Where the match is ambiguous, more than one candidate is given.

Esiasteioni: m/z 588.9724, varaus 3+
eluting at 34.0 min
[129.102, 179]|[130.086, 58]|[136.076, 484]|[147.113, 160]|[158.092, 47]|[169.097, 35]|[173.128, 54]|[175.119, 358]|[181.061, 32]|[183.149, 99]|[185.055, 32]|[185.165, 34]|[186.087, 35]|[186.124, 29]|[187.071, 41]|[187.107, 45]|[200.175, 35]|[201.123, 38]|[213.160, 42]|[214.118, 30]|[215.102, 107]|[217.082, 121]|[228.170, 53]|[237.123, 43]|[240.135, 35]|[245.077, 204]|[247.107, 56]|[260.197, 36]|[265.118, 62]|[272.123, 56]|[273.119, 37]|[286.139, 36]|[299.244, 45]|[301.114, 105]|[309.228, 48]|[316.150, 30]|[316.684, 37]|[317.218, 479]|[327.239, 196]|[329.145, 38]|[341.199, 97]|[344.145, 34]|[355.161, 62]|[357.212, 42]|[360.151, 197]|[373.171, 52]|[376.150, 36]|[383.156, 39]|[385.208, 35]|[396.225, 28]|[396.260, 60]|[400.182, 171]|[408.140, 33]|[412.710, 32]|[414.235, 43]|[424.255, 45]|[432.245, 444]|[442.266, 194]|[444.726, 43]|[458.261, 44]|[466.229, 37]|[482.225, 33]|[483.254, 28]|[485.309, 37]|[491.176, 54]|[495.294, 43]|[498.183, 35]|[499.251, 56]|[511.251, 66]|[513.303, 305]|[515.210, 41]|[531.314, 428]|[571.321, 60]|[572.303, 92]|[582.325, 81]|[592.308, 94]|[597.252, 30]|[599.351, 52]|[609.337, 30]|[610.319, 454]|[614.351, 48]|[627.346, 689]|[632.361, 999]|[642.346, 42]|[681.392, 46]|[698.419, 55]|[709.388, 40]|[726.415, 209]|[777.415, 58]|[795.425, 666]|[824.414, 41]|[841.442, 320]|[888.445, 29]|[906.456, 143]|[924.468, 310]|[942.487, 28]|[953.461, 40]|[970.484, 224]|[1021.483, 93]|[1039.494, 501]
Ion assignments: y1 +K 147.113 | y2 +L 260.197 | y3 +G 317.218 | y4 +D 432.245 | y5 +V 531.314 | y6 +T 632.361 | y6²⁺ 316.684 | y7 +Y 795.425 | y8 +E 924.468 | y9 +D 1039.494 | b2 +KV 228.170 | b3 +V 327.239 | b4 +D 442.266 | b5 +A 513.303 | b6 +N 627.346 | b7 +V 726.415 | b8 +D 841.442 | b9 +E 970.484 | y1-H2O 129.102 | y1-NH3 130.086 | y4-H2O 414.235 | y6-H2O 614.351 | y7-H2O 777.415 | y8-H2O 906.456 | y9-H2O 1021.483 | y9-H2O²⁺ 511.251 | b3-H2O 309.228 | b4-H2O 424.255 | b5-H2O 495.294 | b6-H2O 609.337 | b6-NH3 610.319 | b7-NH3 709.388 | b8-NH3 824.414 | b8-NH3²⁺ 412.710 | b9-NH3 953.461 | a2 200.175 | a3 299.244 | a5 485.309 | a6 599.351 | a7 698.419 | a9 942.487 | int AN-CO 158.092 | int TV-CO 173.128 | int AN 186.087 | int NV-CO 186.124 | int DA 187.071 | int VD-CO 187.107 | int TV 201.123 | int NV 214.118 | int VD 215.102 | int DE-CO 217.082 | int YT-CO 237.123 | int DE 245.077 | int YT-H2O 247.107 | int YT 265.118 | int VDG 272.123 | int VDA 286.139 | int DAN 301.114 | int TVD 316.150 | int NVD 329.145 | int VDE 344.145 | int TVDG 373.171 | int VVDA 385.208 | int VDAN 400.182 | int DEY 408.140 | imm(Y) 136.076
Proposed peptide: KVVDANVDEYTVDGLK (firm, 99%)
PTMs: none
Chemical formula: C77H125N19O28
Calculated monoisotopic mass: 1763.8941 Da
Share of listed intensity explained: 83%
Cleavages seen: 14 of 15
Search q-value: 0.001
Precursor neutral mass: 1763.895 Da
Stretches of unproven order: K1-V2

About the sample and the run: Digestion of the proteins employed trypsin. Tandem mass spectra were obtained on Q Exactive.